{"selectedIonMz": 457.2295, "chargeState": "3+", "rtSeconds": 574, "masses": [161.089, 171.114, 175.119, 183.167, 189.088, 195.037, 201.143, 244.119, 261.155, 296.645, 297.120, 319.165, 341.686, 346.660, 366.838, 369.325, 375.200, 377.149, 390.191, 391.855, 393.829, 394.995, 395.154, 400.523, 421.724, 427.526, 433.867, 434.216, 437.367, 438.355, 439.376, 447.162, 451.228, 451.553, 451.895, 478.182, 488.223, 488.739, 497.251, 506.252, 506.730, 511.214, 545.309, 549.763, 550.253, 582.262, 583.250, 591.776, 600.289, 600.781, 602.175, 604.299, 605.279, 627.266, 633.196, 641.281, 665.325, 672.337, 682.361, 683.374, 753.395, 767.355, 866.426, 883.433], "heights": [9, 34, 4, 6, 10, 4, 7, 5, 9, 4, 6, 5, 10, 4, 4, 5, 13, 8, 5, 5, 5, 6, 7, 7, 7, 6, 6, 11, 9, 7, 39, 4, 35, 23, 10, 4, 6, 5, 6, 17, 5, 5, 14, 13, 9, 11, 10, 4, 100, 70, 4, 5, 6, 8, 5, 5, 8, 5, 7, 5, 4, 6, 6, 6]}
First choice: AVTSEEAHGINNK - confident, 99%
Modifications: none; Elemental formula: C56H92N18O22; Bonds covered: 8 of 12; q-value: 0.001; Precursor neutral mass: 1368.667 Da
Fragment ions: 171.11: b2, 189.09: internal TS, 261.16: y2, 341.69: y6^2+, 375.20: y3, 451.23: precursor-H2O^3+, 451.55: precursor-NH3^3+, 506.25: y9^2+, 545.31: y5, 549.76: y10^2+, 591.78: y11-NH3^2+, 600.29: y11^2+, 665.33: y6-NH3, 682.36: y6, 753.40: y7

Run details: Digestion: trypsin.